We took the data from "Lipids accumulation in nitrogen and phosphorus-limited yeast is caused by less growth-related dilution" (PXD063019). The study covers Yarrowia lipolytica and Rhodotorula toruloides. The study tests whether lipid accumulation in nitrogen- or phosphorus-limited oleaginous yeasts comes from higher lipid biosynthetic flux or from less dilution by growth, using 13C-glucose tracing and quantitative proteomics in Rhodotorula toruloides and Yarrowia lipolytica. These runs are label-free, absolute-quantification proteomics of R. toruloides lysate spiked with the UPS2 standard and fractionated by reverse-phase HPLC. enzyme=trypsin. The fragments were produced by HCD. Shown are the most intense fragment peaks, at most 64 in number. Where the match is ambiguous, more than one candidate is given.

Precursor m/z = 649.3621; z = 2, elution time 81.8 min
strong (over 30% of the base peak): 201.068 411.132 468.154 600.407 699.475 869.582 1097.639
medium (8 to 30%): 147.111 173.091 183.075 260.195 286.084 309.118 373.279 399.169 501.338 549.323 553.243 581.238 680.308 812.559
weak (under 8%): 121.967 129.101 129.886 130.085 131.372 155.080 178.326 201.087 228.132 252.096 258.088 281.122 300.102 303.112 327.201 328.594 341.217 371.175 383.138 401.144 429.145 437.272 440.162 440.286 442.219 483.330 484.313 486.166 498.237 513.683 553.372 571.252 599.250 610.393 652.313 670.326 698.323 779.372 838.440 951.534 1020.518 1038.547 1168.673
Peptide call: EAC(+125.05)GLVVQLIK
Confidence: confident, 99%
Mods: N-ethylmaleimide on C3
Chemical formula: C58H100N14O17S
Theoretical neutral mass: 1296.7112 Da
Explained intensity: 84%
Bond coverage: 10 of 10
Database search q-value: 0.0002
Order not shown by the fragments: none
Fragment assignments:
y6	699.475
y5	600.407
y8	869.582
b4-H2O	468.154
y9	1097.639
b3-H2O	411.132
y4	501.338
b5-H2O	581.238
y7	812.559
y1	147.111
y9 2+	549.323
a2	173.091
y2	260.195
y3	373.279
internal C(+125.05)G	286.084
b6-H2O	680.308
internal C(+125.05)GL	399.169
b2-H2O	183.075
b2	201.087
y1-NH3	130.085
internal VQL	341.217
b7-H2O	779.372
internal VVQ	327.201
internal C(+125.05)GLV	498.237
internal LVVQ	440.286
a5	571.252
y10	1168.673
b5	599.250
b3	429.145
y4-NH3	484.313
b9-H2O	1020.518
b6	698.323
y1-H2O	129.101
b4	486.166
internal C(+125.05)G-CO	258.088
y4-H2O	483.330
internal AC(+125.05)	300.102
a6	670.326
a3	401.144
internal VQ	228.132